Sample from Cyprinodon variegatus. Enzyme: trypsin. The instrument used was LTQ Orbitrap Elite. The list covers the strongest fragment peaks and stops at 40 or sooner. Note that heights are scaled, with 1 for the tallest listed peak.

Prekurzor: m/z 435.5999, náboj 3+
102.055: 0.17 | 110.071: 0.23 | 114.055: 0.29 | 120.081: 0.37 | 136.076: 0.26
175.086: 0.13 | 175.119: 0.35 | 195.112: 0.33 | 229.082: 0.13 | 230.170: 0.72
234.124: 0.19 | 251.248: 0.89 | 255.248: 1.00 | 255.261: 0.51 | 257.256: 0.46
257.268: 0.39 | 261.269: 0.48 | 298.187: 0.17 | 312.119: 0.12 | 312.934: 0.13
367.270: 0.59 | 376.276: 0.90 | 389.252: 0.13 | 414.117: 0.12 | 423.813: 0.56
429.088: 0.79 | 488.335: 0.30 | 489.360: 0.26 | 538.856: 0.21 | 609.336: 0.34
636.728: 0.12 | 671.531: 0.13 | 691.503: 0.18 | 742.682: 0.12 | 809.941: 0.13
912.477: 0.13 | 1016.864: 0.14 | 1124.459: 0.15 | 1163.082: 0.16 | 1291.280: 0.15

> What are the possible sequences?
(ac)-ADTEIK(tmt)K(tmt) - almost certain, 99%

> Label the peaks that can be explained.
376.276 y1 +K(tmt) | 367.270 y2^2+ +K(tmt) | 423.813 y3^2+ +I | 488.335 y4^2+ +E | 538.856 y5^2+ +T | 114.055 b1 +(ac)-A | 229.082 b2 +D | 312.119 b3-18 | 102.055 E immonium | 230.170 whole tag

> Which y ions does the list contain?
y1, y2, y3, y4 and y5.

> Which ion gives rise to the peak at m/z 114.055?
Peak at m/z 114.055, assigned b1: the first residue (A), charge 1+.